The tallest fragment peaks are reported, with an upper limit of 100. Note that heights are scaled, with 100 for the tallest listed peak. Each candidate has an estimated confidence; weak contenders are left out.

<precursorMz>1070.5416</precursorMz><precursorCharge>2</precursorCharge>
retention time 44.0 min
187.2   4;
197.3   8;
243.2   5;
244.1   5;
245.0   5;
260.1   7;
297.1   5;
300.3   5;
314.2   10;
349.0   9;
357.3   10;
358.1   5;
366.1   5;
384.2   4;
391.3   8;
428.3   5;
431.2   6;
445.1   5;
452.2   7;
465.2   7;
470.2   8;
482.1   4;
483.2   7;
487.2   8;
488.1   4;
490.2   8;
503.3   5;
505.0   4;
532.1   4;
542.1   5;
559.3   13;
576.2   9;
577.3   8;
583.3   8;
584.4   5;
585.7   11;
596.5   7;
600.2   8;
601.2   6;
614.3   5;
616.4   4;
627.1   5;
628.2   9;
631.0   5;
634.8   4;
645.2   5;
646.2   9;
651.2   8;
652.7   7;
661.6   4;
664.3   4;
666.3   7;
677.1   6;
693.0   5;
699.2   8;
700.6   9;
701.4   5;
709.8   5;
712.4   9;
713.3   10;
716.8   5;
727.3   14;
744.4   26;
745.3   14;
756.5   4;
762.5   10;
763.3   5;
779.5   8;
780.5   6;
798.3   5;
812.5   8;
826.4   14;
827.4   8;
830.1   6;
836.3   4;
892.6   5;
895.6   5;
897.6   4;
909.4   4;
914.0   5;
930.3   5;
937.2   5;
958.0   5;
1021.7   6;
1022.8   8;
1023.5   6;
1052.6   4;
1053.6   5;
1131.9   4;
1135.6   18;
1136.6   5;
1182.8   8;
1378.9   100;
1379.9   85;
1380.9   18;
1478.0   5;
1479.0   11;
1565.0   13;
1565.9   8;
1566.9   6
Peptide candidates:
- MMQNASVPVIPGSDIIENPK, almost certain
Modifications: none | Molecular formula: C92H154N24O30S2 | Calculated mass: 2139.0704 Da | Error: -0.8 ppm | Share of listed intensity explained: 40% | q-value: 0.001 | Observed mass: 2139.069 Da | Order not shown by the fragments: M1-Q3, N4-A5, S6-V7, P8-V9, I10-D14, I16-N18, P19-K20
Peaks accounted for:
244.1 y2
391.3 b3
470.2 y4-NH3
487.2 y4 or b4-H2O
559.3 b5-NH3
576.2 b5
600.2 y5
645.2 b6-H2O
646.2 b6-NH3
713.3 y6
744.4 b7-H2O
762.5 b7
897.6 y8-H2O
1052.6 y10-NH3
1053.6 b10-H2O
1182.8 y11
1378.9 y13
1379.9 y13 iso1
1565.0 y15
1565.9 y15 iso1

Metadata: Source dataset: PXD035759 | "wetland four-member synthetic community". Experimental condition: organism: Ruminiclostridium cellulolyticum + Desulfovibrio vulgaris + Methanospirillum hungatei + Methanosaeta concilii; strain: H10 + Hildenborough + JF-1 + GP6; material: cells (quad-culture cell pellet); medium: modified VM medium with 10 g/L cellulose. For digestion, trypsin was used. The instrument was LTQ Orbitrap Elite, and the fragmentation method was HCD. Fragment tolerance: 0.5 m/z.